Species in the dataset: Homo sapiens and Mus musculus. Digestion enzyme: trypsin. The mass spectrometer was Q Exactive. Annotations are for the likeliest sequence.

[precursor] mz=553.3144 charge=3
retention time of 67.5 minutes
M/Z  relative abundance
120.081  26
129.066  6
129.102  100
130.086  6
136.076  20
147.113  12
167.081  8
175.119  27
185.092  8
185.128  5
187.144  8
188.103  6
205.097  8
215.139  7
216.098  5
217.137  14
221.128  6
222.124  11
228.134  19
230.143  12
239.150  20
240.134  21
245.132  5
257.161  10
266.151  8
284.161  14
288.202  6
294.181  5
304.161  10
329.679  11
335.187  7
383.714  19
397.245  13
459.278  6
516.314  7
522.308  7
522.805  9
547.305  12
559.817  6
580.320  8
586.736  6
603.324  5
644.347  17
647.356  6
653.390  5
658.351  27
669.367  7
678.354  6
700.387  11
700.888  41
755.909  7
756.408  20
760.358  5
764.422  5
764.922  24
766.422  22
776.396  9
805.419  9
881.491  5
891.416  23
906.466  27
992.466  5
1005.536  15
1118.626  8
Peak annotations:
ion	m/z
y1	175.119
y2	304.161
y5	658.351
y5(2+)	329.679
y6	805.419
y7	906.466
y8	1005.536
y9	1118.626
y9(2+)	559.817
b2	257.161
b4(2+)	221.128
y11-NH3(2+)	644.347
y13-H2O(2+)	756.408
b2-H2O	239.150
b2-NH3	240.134
b2-H2O(2+)	120.081
b5-H2O	522.308
parent-H2O(3+)	547.305
int PSV-H2O	266.151
int PSV	284.161
int PSVL	397.245
Interpretation: KQPSVLVTFPKEER
Match confidence: 0.99
Elemental formula: C75H124N20O22
Monoisotopic mass: 1656.9199 Da
Error: +0.9 ppm
Explained intensity: 38%
Cleavages seen: 9 of 13
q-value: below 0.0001
Observed mass: 1656.921 Da
Looks chimeric with: NTDEMVELR, 2+, precursor 553.76. Ions: b2 216.098, y2 288.202, y4 516.314, y5 647.356, y6 776.396, y8 992.466